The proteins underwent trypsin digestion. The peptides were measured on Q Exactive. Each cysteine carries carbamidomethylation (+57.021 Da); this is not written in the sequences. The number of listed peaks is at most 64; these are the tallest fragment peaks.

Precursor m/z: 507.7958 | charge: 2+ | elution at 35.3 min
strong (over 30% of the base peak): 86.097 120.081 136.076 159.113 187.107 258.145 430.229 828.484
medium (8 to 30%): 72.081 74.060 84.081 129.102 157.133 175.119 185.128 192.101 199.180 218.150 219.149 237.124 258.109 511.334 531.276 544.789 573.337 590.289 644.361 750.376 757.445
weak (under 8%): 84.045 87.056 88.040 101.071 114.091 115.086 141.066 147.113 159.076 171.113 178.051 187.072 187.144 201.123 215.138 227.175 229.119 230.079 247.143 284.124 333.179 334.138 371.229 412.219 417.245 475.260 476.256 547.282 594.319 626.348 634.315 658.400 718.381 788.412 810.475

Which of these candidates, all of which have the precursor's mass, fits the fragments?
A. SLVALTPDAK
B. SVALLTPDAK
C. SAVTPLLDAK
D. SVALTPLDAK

SVALLTPDAK, option B. How many b and y ions does each candidate match? 8 for A, 11 for B, 6 for C and 9 for D.

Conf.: secure
Annotation: a2 = 159.113; imm. L/I = 86.097; y4 = 430.229; b2 = 187.107; b3 = 258.145; y8 = 828.484; imm. V = 72.081; y5 = 531.276; y6 = 644.361; y1-H2O = 129.102; y2 = 218.150; internal AL-CO = 157.133; y7 = 757.445; internal LL-CO = 199.180; internal AL = 185.128; imm. K-NH3 = 84.081; imm. T = 74.060; internal DA-CO = 159.076; internal DA = 187.072; internal LT = 215.138; y6-H2O = 626.348; internal VA = 171.113; internal LL = 227.175; b4 = 371.229; y1 = 147.113; internal PDA = 284.124; y3 = 333.179; y4-H2O = 412.219; y8-H2O = 810.475; imm. D = 88.040; internal LT-CO = 187.144; y2-NH3 = 201.123